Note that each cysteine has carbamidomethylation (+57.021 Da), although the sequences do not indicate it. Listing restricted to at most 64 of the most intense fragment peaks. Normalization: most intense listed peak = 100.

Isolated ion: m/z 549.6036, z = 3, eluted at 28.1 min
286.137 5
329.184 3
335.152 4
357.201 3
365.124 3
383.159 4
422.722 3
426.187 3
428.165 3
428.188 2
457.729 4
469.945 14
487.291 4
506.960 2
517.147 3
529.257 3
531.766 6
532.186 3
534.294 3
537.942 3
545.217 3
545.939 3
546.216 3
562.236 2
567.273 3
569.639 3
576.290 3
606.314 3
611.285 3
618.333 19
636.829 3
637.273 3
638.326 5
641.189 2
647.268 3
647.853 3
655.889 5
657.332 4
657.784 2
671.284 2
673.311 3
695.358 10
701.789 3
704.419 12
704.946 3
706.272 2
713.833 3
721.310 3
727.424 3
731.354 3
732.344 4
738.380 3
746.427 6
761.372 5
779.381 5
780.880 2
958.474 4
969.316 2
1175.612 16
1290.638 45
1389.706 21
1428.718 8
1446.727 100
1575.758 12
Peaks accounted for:
- 286.137: internal-EGV
- 422.722: y7-NH3 2+
- 487.291: y4
- 531.766: y9 2+
- 567.273: b6-H2O
- 618.333: y5
- 695.358: y12 2+
- 746.427: y6
- 779.381: y14-H2O 2+
- 958.474: y8-NH3
- 1175.612: y10
- 1290.638: y11
- 1389.706: y12
- 1428.718: y13-H2O
- 1446.727: y13
- 1575.758: y14
Candidate sequences:
1) AEGVDLSNDKMALQR	near certain
Formula: C67H115N21O25S
Theoretical neutral mass: 1645.8094 Da
Bond coverage: 9 of 14
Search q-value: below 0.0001
Precursor neutral mass: 1645.789 Da
Order taken from the database: S7-D9, A12-R15

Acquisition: Peptides were produced with trypsin as the protease.